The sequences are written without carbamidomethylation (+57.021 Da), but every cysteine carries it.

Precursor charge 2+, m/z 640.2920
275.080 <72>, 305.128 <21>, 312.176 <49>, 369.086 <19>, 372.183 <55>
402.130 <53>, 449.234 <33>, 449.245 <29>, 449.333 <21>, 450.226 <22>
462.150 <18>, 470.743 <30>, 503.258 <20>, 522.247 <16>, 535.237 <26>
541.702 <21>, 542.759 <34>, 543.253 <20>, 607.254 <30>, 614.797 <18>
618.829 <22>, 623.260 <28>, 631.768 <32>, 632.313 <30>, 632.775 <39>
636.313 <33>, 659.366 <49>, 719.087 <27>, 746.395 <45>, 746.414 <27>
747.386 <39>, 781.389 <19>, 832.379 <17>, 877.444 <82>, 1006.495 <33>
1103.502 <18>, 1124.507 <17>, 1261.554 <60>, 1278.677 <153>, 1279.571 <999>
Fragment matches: [(312.176, "y2"), (449.234, "y3"), (659.366, "y5"), (746.414, "y6"), (877.444, "y7"), (503.258, "y8^2"), (275.080, "b2"), (631.768, "p-17^2"), (1279.571, "p")]
Proposed peptide: CNQMSPLHHR 0.99
Mods: only the fixed ones
Formula: C51H82N20O15S2
Calculated monoisotopic mass: 1278.5710 Da
Error: -1.2 ppm
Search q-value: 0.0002
Protein: N-acetylglucosamine-6-phosphate deacetylase (Amuc_0948, B2UQP5)
Residues: 217-226
Termini: one end was not made by the enzyme
Order not shown by the fragments: C1-N2, P6-L7, H9-R10

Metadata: In terms of species, the sample is from Akkermansia muciniphila ATCC BAA-835. Conditions of this sample: strain: ATCC BAA-835; treatment: monoculture; medium: BHI base medium; material: cell pellet; time: 24 h. Enzymatic digestion was performed using trypsin. Instrument: timsTOF Pro.